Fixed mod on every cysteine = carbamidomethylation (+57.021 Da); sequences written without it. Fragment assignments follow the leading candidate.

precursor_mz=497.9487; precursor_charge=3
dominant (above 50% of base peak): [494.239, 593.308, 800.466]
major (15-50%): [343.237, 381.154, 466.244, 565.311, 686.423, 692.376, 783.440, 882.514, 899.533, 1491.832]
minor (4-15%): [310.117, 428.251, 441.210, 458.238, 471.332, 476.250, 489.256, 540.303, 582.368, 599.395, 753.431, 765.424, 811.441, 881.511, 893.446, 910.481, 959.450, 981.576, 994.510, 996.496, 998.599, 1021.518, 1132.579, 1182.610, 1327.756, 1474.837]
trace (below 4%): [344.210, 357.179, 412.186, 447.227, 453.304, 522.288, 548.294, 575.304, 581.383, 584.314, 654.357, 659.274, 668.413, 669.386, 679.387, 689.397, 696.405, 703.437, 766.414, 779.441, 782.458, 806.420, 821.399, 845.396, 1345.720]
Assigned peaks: b3 310.117, y3 343.237, internal GDAL 357.179, b4 381.154, b9(2+) 447.227, internal NSQK 458.238, a5 466.244, y4 471.332, b5 494.239, a6 565.311, b11(2+) 575.304, y5-17 582.368, b6 593.308, y5 599.395, y6-18 668.413, y6-17 669.386, y6 686.423, b7 692.376, y7-18 782.458, y7-17 783.440, y7 800.466, b8 806.420, y8-18 881.511, y8-17 882.514, b9 893.446, y8 899.533, y9-17 981.576, y9 998.599, b10 1021.518, b11-17 1132.579, b13 1345.720, parent 1491.832
Proposed peptides:
1. HGDALVVNSQKPVK | very high, 99%
Modified residues: none | Chemical formula: C65H110N20O20 | Monoisotopic mass: 1490.8205 Da | Precursor error: +2.5 ppm | Explained intensity: 83% | Cleavages seen: 10 of 13 | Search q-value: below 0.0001 | Order not fixed by the main ion series: H1-D3, P12-V13

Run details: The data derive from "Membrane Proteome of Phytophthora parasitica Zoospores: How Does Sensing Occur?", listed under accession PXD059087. Biological source: Phytophthora nicotianae. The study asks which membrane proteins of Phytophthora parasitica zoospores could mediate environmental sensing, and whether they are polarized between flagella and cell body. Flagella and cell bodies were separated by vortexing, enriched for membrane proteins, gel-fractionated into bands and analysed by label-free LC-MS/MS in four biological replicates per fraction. The sample: material: zoospore flagella membrane fraction; time: zoospore stage; medium: V8 liquid medium, then 2% water agar for 7 days, zoospores released in water; extract: membrane-enriched (Mem-PER), SDS-PAGE gel band in-gel tryptic digest. Digestion enzyme: trypsin. The instrument used was timsTOF Pro.